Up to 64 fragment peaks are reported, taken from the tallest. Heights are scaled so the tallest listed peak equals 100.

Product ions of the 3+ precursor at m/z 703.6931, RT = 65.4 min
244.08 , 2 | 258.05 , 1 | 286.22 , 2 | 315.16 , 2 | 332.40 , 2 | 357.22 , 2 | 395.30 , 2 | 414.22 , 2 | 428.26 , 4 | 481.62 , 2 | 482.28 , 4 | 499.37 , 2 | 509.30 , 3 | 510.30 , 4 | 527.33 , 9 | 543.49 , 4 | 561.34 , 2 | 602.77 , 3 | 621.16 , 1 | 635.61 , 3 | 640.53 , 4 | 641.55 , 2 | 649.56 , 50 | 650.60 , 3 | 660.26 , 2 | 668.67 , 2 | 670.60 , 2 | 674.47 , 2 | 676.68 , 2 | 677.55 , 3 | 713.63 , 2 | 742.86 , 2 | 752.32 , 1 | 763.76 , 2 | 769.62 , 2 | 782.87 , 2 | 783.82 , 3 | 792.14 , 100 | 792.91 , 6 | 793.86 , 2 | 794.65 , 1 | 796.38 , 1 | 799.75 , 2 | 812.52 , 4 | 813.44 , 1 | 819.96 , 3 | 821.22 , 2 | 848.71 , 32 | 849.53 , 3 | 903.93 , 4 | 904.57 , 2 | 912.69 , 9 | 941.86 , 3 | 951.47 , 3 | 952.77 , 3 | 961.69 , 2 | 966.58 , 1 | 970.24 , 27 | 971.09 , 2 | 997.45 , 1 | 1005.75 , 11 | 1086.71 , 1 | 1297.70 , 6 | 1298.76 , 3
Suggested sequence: VADQLWVPDTYFLNDK[Carbamidomethyl]K 0.50; VADQLWVPDTYFLND[Carbamidomethyl]KK 0.20
Measured neutral mass: 2108.057 Da
Assigned peaks (top candidate):
792.14,y12(2+)
649.56,y10(2+)
848.71,y13(2+)
970.24,y15(2+)
1005.75,y16(2+)
912.69,y14(2+)
527.33,b5
1297.70,y10
640.53,y10-H2O(2+)
510.30,b5-NH3
812.52,b7
1298.76,y10 iso1
509.30,b5-H2O
286.22,b3
561.34,y4
813.44,b7 iso1

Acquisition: The study's record names Mus musculus and Rattus norvegicus. Sample details: material: brain membrane fraction; treatment: affinity purification with anti-GBRA1; method: Orbitrap Elite, CID top10. The digest was prepared with trypsin. Fragment m/z values are accurate only to about 0.5.